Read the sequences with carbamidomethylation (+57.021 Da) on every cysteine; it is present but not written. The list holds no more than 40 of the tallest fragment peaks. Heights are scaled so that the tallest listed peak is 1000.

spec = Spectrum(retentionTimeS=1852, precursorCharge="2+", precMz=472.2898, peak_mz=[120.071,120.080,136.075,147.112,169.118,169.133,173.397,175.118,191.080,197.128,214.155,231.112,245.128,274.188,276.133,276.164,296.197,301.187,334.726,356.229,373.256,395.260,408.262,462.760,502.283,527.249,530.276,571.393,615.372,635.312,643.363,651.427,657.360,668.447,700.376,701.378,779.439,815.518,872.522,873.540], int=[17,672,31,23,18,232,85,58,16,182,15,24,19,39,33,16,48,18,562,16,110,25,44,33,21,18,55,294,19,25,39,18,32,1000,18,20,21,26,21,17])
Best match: AGFPVVVVR
Probability: 0.99
Could also be: none in contention
Molecular formula: C45H74N12O10
Calculated monoisotopic mass: 942.5651 Da
Mass error: -0.0 ppm
Intensity explained: 84%
Bond coverage: 6 of 8
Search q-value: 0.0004
From protein: 3-phenylpropionate/cinnamic acid dioxygenase ferredoxin subunit (hcaC, A0A0D8FYA2)
Position in protein: 21-29
Measured neutral mass: 942.565 Da
Termini: one end was not made by the enzyme
Fragment ions:
  668.447 y6+
  120.080 F immonium
  334.726 y6++
  571.393 y5+
  169.133 internal PV-CO
  197.128 internal PV
  373.256 y3+
  175.118 y1+
  296.197 internal PVV
  408.262 y7++
  274.188 y2+
  276.133 b3+
  815.518 y7+
  245.128 internal FP
  651.427 y6-NH3+
  356.229 y3-NH3+

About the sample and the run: The sample material stems from Ferrimicrobium acidiphilum DSM 19497. The sample: run type: fraction series; strain: DSM 19497; material: cells; fraction: basic reverse phase fraction 11. Cleavage enzyme: trypsin. How were the spectra acquired? On Orbitrap Fusion, using HCD.